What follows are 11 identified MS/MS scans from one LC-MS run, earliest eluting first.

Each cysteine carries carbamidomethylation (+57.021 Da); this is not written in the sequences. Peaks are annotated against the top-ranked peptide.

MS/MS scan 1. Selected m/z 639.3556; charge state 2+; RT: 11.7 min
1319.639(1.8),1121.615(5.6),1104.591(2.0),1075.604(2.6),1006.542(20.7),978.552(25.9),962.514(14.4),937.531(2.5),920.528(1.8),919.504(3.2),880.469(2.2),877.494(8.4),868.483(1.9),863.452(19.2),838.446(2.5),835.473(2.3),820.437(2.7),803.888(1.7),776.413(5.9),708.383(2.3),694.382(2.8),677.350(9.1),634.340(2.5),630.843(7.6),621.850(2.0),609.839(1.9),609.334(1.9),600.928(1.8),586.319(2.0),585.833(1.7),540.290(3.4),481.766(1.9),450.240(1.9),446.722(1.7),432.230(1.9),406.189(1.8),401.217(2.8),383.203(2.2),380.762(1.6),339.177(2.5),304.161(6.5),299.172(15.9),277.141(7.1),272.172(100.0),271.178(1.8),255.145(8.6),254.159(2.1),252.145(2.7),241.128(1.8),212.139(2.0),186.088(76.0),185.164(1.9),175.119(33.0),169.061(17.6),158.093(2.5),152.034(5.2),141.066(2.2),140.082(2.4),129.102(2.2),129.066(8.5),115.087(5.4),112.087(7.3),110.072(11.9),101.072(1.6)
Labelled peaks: 175.119 [y1 +R]; 272.172 [y2 +P]; 401.217 [y3 +E]; 694.382 [y5 +HR]; 880.469 [y7 +SV]; 186.088 [b2 +GQ]; 299.172 [b3 +I]; 877.494 [b8]; 1006.542 [b9 +E]; 254.159 [y2-H2O]; 255.145 [y2-NH3]; 383.203 [y3-H2O]; 540.290 [y4-NH3]; 677.350 [y5-NH3]; 339.177 [y5-NH3²⁺]; 776.413 [y6-NH3]; 863.452 [y7-NH3]; 432.230 [y7-NH3²⁺]; 962.514 [y8-NH3]; 481.766 [y8-NH3²⁺]; 1075.604 [y9-NH3]; 169.061 [b2-NH3]; 158.093 [a2]; 271.178 [a3]; 978.552 [a9]; 630.843 [precursor-NH3²⁺]; 101.072 [imm(Q)]; 110.072 [imm(H)]; 112.087 [imm(R-NH3)]
First choice: GQIVSVHREPR
Probability: 0.99
Not ruled out: nothing close
Mass error: -2.6 ppm
Explained intensity: 81%
Bond coverage: 7 of 10

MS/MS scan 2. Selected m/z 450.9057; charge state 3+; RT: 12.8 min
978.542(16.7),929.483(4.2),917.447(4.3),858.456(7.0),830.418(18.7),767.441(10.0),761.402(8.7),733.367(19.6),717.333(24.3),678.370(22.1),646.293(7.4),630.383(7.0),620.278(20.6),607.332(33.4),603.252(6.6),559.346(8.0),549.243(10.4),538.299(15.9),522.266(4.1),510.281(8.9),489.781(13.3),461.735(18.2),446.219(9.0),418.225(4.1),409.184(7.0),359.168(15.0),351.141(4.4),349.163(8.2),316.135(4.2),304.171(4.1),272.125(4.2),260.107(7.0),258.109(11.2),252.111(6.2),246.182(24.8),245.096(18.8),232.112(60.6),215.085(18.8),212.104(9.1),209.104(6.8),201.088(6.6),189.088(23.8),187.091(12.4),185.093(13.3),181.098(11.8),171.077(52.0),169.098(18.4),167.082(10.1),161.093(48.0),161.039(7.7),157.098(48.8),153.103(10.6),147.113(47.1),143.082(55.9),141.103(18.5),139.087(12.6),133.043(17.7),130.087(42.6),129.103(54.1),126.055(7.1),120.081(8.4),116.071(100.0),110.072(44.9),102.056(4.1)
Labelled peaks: 147.113 [y1 +K]; 246.182 [y2 +V]; 559.346 [y5 +EAI]; 630.383 [y6 +A]; 767.441 [y7 +H]; 978.542 [y9 +PN]; 489.781 [y9²⁺]; 538.299 [y10²⁺ +P]; 189.088 [b2 +ST]; 129.103 [y1-H2O]; 130.087 [y1-NH3]; 171.077 [b2-H2O]; 258.109 [b3-H2O]; 161.093 [a2]; 272.125 [internal AEA]; 349.163 [internal PNH]; 409.184 [internal HAEA]; 446.219 [internal PPNH]; 549.243 [internal PNHAE]; 620.278 [internal PNHAEA]; 646.293 [internal PPNHAE]; 102.056 [imm(E)]; 110.072 [imm(H)]
First choice: STSPPNHAEAIVK
Probability: 0.99
Not ruled out: nothing close
Mass error: +1.0 ppm
Explained intensity: 41%
Bond coverage: 8 of 12

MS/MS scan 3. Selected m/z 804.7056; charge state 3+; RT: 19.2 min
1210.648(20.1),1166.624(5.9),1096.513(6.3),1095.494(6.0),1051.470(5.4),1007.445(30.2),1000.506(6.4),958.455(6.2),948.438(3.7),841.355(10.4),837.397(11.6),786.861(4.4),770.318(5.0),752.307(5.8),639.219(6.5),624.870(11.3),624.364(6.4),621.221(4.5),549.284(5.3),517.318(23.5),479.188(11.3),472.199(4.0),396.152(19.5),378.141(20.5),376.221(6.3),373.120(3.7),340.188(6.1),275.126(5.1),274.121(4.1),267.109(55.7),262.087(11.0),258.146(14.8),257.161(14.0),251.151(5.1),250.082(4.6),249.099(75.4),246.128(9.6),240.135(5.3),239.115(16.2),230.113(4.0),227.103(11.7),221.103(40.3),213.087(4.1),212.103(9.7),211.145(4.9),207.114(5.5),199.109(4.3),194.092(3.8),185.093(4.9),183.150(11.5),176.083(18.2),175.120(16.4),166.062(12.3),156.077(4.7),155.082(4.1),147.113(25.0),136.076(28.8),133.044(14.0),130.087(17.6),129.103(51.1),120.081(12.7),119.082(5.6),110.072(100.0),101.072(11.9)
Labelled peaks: 147.113 [y1 +K]; 376.221 [y3 +TQ]; 958.455 [y8]; 267.109 [b2 +EH]; 396.152 [b3 +E]; 249.099 [b4²⁺ +T]; 770.318 [b6 +CL]; 841.355 [b7 +A]; 129.103 [y1-H2O]; 130.087 [y1-NH3]; 257.161 [y2-H2O]; 258.146 [y2-NH3]; 378.141 [b3-H2O]; 479.188 [b4-H2O]; 639.219 [b5-H2O]; 752.307 [b6-H2O]; 239.115 [a2]; 199.109 [internal PE-CO]; 212.103 [internal TQ-H2O]; 227.103 [internal PE]; 230.113 [internal TQ]; 246.128 [internal CL-CO]; 251.151 [internal LH]; 262.087 [internal TC]; 274.121 [internal CL]; 275.126 [internal HH]; 340.188 [internal PEL]; 101.072 [imm(Q)]; 110.072 [imm(H)]; 120.081 [imm(F)]; 133.044 [imm(C(cam))]; 136.076 [imm(Y)]
First choice: EHETCLAPELHHGNYFTTQK
Probability: 0.90
Not ruled out: nothing close
Mass error: -0.6 ppm
Explained intensity: 66%
Bond coverage: 8 of 19

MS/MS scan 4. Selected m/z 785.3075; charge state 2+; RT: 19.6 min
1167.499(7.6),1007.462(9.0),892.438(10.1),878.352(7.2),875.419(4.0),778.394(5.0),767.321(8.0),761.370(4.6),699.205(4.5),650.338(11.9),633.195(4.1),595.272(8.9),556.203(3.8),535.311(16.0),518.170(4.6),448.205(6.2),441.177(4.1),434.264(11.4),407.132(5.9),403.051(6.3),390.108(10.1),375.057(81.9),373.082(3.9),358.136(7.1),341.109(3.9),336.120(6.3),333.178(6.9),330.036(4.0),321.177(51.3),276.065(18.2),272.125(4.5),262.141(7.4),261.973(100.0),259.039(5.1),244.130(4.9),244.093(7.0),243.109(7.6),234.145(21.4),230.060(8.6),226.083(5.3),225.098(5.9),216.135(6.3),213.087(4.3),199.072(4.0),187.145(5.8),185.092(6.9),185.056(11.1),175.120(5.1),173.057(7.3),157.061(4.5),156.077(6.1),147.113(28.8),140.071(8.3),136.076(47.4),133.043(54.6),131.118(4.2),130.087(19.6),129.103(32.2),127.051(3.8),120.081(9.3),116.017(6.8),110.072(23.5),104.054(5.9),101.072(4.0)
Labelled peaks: 147.113 [y1 +K]; 262.141 [y2 +D]; 333.178 [y3 +A]; 448.205 [y4 +D]; 595.272 [y5 +F]; 767.321 [y7 +GD]; 173.057 [b2 +DG]; 272.125 [b3 +V]; 129.103 [y1-H2O]; 130.087 [y1-NH3]; 878.352 [y8-NH3]; 244.130 [a3]; 101.072 [imm(Q)]; 120.081 [imm(F)]; 133.043 [imm(C(cam))]
First choice: DGVGDACQGDFDADK
Probability: 0.90
Not ruled out: nothing close
Mass error: -2.8 ppm
Explained intensity: 25%
Bond coverage: 8 of 14

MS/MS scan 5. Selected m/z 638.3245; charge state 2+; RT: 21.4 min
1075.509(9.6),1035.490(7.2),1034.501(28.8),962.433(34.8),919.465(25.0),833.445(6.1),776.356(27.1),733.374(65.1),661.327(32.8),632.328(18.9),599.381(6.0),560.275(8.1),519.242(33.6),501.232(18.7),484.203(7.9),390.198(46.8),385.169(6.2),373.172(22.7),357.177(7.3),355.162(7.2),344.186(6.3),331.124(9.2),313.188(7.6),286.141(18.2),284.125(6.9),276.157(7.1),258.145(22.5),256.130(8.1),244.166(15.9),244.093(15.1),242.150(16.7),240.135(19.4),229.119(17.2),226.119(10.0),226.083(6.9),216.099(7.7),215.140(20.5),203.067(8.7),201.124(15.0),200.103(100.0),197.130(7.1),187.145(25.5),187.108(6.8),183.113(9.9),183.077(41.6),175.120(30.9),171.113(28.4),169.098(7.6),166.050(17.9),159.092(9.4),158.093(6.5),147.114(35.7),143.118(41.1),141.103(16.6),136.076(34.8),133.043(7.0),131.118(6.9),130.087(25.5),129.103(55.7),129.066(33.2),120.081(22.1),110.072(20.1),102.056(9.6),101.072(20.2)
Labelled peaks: 147.114 [y1 +K]; 276.157 [y2 +E]; 390.198 [y3 +N]; 519.242 [y4 +E]; 632.328 [y5 +L]; 733.374 [y6 +T]; 1034.501 [y9 +DSV]; 129.066 [b2 +AG]; 242.150 [b3 +I]; 357.177 [b4 +D]; 129.103 [y1-H2O]; 130.087 [y1-NH3]; 258.145 [y2-H2O]; 373.172 [y3-NH3]; 501.232 [y4-H2O]; 101.072 [a2]; 286.141 [internal GID]; 102.056 [imm(E)]
First choice: AGIDSVTLENEK
Probability: 0.99
Not ruled out: nothing close
Mass error: -0.8 ppm
Explained intensity: 38%
Bond coverage: 9 of 11

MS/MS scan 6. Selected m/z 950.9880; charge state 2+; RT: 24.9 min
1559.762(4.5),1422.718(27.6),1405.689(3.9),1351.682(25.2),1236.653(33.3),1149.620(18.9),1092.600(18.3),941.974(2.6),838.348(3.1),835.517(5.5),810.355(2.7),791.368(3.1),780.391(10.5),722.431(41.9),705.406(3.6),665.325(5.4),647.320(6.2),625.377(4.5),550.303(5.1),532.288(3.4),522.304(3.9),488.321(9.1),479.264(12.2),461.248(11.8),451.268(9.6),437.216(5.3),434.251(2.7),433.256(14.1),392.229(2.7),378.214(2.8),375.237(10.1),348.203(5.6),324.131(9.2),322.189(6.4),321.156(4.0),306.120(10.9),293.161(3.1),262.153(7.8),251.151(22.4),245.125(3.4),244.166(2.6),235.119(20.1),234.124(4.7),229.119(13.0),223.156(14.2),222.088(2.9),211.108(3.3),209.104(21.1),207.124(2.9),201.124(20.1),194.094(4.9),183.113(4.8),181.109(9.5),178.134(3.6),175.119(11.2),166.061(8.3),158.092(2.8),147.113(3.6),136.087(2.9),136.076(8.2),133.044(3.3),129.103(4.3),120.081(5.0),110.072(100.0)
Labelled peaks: 175.119 [y1 +R]; 262.153 [y2 +S]; 375.237 [y3 +L]; 488.321 [y4 +L]; 625.377 [y5 +H]; 722.431 [y6 +P]; 835.517 [y7 +L]; 1092.600 [y9 +PC]; 1149.620 [y10 +G]; 1236.653 [y11 +S]; 1351.682 [y12 +D]; 1422.718 [y13 +A]; 1559.762 [y14 +H]; 780.391 [y14²⁺]; 229.119 [b2 +EV]; 479.264 [b4 +LH]; 550.303 [b5 +A]; 665.325 [b6 +D]; 158.092 [y1-NH3]; 245.125 [y2-NH3]; 705.406 [y6-NH3]; 1405.689 [y13-NH3]; 211.108 [b2-H2O]; 461.248 [b4-H2O]; 532.288 [b5-H2O]; 647.320 [b6-H2O]; 791.368 [b8-H2O]; 201.124 [a2]; 451.268 [a4]; 522.304 [a5]; 181.109 [internal HA-CO]; 207.124 [internal PH-CO]; 209.104 [internal HA]; 223.156 [internal LH-CO]; 235.119 [internal PH]; 251.151 [internal LH]; 322.189 [internal LHA]; 324.131 [internal HAD]; 348.203 [internal LPH]; 437.216 [internal LHAD]; 110.072 [imm(H)]; 133.044 [imm(C(cam))]
First choice: EVLHADSGPCLPHLLSR
Probability: 0.99
Not ruled out: nothing close
Mass error: -0.6 ppm
Explained intensity: 84%
Bond coverage: 14 of 16

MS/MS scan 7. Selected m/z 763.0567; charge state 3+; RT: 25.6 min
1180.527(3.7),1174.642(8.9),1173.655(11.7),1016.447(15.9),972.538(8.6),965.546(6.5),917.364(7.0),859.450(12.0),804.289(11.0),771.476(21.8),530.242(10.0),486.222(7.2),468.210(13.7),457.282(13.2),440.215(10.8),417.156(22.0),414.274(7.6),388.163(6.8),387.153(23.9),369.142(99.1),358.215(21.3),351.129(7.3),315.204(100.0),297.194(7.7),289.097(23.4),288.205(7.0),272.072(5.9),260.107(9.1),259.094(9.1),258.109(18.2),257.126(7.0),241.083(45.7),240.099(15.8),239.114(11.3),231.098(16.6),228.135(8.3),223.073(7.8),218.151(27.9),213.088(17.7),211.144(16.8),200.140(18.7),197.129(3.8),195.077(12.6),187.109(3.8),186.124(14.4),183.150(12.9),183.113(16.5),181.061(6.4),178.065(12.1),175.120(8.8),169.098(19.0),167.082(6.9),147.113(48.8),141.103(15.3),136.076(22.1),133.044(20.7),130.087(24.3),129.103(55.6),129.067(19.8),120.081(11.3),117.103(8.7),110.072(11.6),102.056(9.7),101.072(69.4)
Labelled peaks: 147.113 [y1 +K]; 218.151 [y2 +A]; 315.204 [y3 +P]; 414.274 [y4 +V]; 771.476 [y7 +PIF]; 1173.655 [y11]; 259.094 [b2 +EE]; 387.153 [b3 +Q]; 486.222 [b4 +V]; 129.103 [y1-H2O]; 130.087 [y1-NH3]; 200.140 [y2-H2O]; 297.194 [y3-H2O]; 241.083 [b2-H2O]; 369.142 [b3-H2O]; 468.210 [b4-H2O]; 102.056 [a1]; 231.098 [a2]; 141.103 [internal PA-CO]; 169.098 [internal PA]; 183.150 [internal PI-CO]; 186.124 [internal GK]; 197.129 [internal VP]; 211.144 [internal PI]; 228.135 [internal QV]; 240.099 [internal EQ-H2O]; 257.126 [internal QQ]; 258.109 [internal EQ]; 260.107 [internal VC]; 289.097 [internal CQ]; 358.215 [internal PIF]; 417.156 [internal CQQ]; 457.282 [internal PIFV]; 530.242 [internal CQQL]; 101.072 [imm(Q)]; 120.081 [imm(F)]; 133.044 [imm(C(cam))]
First choice: EEQVVCQQLGCGKPIFVPAK
Probability: 0.90
Not ruled out: nothing close
Mass error: -0.8 ppm
Explained intensity: 76%
Bond coverage: 9 of 19

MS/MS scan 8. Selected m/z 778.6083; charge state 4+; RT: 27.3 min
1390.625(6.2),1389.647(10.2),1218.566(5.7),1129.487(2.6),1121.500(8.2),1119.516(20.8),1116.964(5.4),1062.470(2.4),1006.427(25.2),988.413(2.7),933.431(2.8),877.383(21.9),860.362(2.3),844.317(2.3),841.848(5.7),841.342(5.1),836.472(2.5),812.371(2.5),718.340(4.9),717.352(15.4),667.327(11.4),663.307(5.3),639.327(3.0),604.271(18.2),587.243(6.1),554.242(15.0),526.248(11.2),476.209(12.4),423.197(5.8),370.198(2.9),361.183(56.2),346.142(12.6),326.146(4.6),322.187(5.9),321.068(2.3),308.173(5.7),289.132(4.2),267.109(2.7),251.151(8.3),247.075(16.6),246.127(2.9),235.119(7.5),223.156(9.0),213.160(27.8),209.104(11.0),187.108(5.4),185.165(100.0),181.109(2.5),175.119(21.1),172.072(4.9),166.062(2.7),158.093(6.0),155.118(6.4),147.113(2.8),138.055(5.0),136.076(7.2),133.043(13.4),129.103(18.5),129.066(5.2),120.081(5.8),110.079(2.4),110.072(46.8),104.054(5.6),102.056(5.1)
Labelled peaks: 175.119 [y1 +R]; 361.183 [y3 +GE]; 476.209 [y4 +D]; 604.271 [y5 +Q]; 717.352 [y6 +L]; 877.383 [y7 +C]; 1006.427 [y8 +E]; 1119.516 [y9 +L]; 1218.566 [y10 +V]; 1389.647 [y12 +GN]; 1116.964 [y18²⁺]; 213.160 [b2 +LV]; 158.093 [y1-NH3]; 587.243 [y5-NH3]; 860.362 [y7-NH3]; 988.413 [y8-H2O]; 185.165 [a2]; 172.072 [internal GN]; 181.109 [internal AH-CO]; 209.104 [internal AH]; 223.156 [internal HI-CO]; 247.075 [internal MD]; 251.151 [internal HI]; 267.109 [internal HE]; 289.132 [internal CK]; 308.173 [internal VAH]; 321.068 [internal CC]; 322.187 [internal AHI]; 346.142 [internal VMD]; 423.197 [internal DVAH]; 102.056 [imm(E)]; 104.054 [imm(M)]; 110.072 [imm(H)]; 133.043 [imm(C(cam))]
First choice: LVMDVAHIHEECCKGNVLECLQDGER
Probability: 0.90
Not ruled out: nothing close
Mass error: -0.0 ppm
Explained intensity: 75%
Bond coverage: 12 of 25

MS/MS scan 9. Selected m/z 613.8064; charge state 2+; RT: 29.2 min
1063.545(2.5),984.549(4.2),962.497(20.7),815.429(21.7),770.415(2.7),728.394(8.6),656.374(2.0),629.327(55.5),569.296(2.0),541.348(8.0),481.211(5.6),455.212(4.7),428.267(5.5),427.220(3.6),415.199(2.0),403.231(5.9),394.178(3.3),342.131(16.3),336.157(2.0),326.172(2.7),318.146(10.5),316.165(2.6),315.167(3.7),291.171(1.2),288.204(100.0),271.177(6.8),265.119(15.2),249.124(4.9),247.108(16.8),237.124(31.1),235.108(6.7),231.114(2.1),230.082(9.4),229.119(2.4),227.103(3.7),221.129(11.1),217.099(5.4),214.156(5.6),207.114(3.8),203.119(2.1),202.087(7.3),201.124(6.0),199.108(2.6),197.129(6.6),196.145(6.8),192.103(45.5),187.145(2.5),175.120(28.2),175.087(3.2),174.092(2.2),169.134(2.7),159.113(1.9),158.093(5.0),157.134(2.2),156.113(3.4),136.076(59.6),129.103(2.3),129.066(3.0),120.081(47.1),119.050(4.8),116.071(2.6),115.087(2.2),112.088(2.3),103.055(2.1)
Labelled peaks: 175.120 [y1 +R]; 288.204 [y2 +I]; 403.231 [y3 +D]; 629.327 [y5 +PE]; 315.167 [y5²⁺]; 728.394 [y6 +V]; 815.429 [y7 +S]; 962.497 [y8 +F]; 1063.545 [y9 +T]; 265.119 [b2 +YT]; 158.093 [y1-NH3]; 271.177 [y2-NH3]; 247.108 [b2-H2O]; 394.178 [b3-H2O]; 481.211 [b4-H2O]; 237.124 [a2]; 169.134 [internal VP-CO]; 197.129 [internal VP]; 199.108 [internal PE-CO]; 201.124 [internal DI-CO]; 207.114 [internal FS-CO]; 217.099 [internal FS-H2O]; 221.129 [internal TF-CO]; 227.103 [internal PE]; 229.119 [internal DI]; 231.114 [internal TF-H2O]; 235.108 [internal FS]; 249.124 [internal TF]; 318.146 [internal TFS-H2O]; 326.172 [internal VPE]; 336.157 [internal TFS]; 342.131 [internal PED]; 455.212 [internal PEDI]; 112.088 [imm(R-NH3)]; 120.081 [imm(F)]; 136.076 [imm(Y)]
First choice: YTFSVPEDIR
Probability: 0.99
Not ruled out: nothing close
Mass error: +0.3 ppm
Explained intensity: 79%
Bond coverage: 8 of 9

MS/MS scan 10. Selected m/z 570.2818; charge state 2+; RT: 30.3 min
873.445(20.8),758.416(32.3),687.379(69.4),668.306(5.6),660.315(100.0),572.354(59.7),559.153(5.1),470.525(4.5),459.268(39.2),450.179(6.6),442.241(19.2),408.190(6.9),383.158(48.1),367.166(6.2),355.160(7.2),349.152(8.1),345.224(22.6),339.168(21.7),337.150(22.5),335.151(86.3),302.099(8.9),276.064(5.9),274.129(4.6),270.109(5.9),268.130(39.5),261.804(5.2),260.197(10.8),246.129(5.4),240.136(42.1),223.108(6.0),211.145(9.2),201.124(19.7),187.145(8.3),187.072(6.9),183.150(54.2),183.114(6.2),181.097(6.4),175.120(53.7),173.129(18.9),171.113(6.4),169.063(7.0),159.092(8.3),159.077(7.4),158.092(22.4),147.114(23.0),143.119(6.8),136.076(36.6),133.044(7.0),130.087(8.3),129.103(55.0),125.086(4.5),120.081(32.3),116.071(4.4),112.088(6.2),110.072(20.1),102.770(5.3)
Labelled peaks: 175.120 [y1 +R]; 335.151 [y2 +C]; 450.179 [y3 +D]; 660.315 [y5 +PI]; 169.063 [b2 +(-17.03)-QG]; 270.109 [b3 +T]; 367.166 [b4 +P]; 158.092 [y1-NH3]; 349.152 [b4-H2O]; 339.168 [a4]; 112.088 [imm(R-NH3)]; 133.044 [imm(C(cam))]
First choice: (-17.03)-QGTPLPIDCR
Probability: 0.99
Not ruled out: nothing close
Mass error: +4.3 ppm
Explained intensity: 28%
Bond coverage: 7 of 9

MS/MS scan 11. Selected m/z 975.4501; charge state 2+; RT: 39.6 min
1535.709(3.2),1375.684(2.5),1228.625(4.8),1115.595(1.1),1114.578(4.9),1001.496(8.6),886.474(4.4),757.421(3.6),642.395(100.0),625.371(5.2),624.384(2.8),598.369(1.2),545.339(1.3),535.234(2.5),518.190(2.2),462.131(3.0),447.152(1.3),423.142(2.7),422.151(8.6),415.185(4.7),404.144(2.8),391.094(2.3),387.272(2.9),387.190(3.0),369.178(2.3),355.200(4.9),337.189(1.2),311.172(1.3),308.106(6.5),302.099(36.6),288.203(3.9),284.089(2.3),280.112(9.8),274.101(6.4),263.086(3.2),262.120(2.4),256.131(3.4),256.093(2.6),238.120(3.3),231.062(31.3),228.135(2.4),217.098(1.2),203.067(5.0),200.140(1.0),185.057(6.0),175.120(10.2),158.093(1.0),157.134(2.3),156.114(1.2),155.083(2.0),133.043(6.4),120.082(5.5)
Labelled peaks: 175.120 [y1 +R]; 288.203 [y2 +L]; 387.272 [y3 +V]; 545.339 [y5 +GT]; 642.395 [y6 +P]; 757.421 [y7 +D]; 886.474 [y8 +E]; 1001.496 [y9 +D]; 1114.578 [y10 +I]; 1228.625 [y11 +N]; 1375.684 [y12 +F]; 1535.709 [y13 +C]; 231.062 [b2 +DD]; 302.099 [b3 +A]; 415.185 [b4 +I]; 158.093 [y1-NH3]; 624.384 [y6-H2O]; 625.371 [y6-NH3]; 284.089 [b3-H2O]; 203.067 [a2]; 274.101 [a3]; 387.190 [a4]; 155.083 [internal PG]; 200.140 [internal NI-CO]; 228.135 [internal NI]; 238.120 [internal PGT-H2O]; 256.131 [internal PGT]; 262.120 [internal FN]; 280.112 [internal CF-CO]; 308.106 [internal CF]; 355.200 [internal PGTV]; 422.151 [internal CFN]; 535.234 [internal ICFN]; 120.082 [imm(F)]; 133.043 [imm(C(cam))]
First choice: DDAICFNIDEDPGTVLR
Probability: 0.99
Not ruled out: nothing close
Mass error: +1.0 ppm
Explained intensity: 89%
Bond coverage: 14 of 16

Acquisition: Protease for the digest: trypsin. How were the spectra acquired? On Q Exactive, using HCD.